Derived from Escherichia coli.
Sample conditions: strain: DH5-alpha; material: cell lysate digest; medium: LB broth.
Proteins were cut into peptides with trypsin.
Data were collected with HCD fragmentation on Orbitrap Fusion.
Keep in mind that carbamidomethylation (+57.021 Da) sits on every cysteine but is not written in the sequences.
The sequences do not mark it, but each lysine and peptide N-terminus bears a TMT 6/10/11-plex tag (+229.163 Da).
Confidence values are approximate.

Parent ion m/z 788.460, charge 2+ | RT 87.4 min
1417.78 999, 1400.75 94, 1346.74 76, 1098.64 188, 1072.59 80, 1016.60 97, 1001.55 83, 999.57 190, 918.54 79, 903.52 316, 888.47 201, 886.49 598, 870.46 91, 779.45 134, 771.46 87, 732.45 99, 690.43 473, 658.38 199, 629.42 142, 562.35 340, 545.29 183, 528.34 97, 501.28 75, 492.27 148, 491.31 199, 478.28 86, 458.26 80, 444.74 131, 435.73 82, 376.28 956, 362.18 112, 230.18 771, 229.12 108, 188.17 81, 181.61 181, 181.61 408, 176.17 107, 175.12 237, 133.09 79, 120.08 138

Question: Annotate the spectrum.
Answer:
y1 +R 175.12
y4 +VFG 478.28
y6 +LV 690.43
y8 +LD 918.54
b3 +GGN 458.26
b4 +S 545.29
b5 +L 658.38
b6 +L 771.46
b7 +D 886.49
b8 +L 999.57
b9 +V 1098.64
y3-NH3 362.18
prec-H2O++ 779.45
immonium F 120.08

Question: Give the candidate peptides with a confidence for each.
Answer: GGNSLLDLVVFGR
Confidence in the match: 99%
Could also be: none in contention

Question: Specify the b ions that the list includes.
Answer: b3, b4, b5, b6, b7, b8 and b9.

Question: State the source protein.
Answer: Succinate dehydrogenase flavoprotein subunit (sdhA, P0AC43), residues 401 to 413.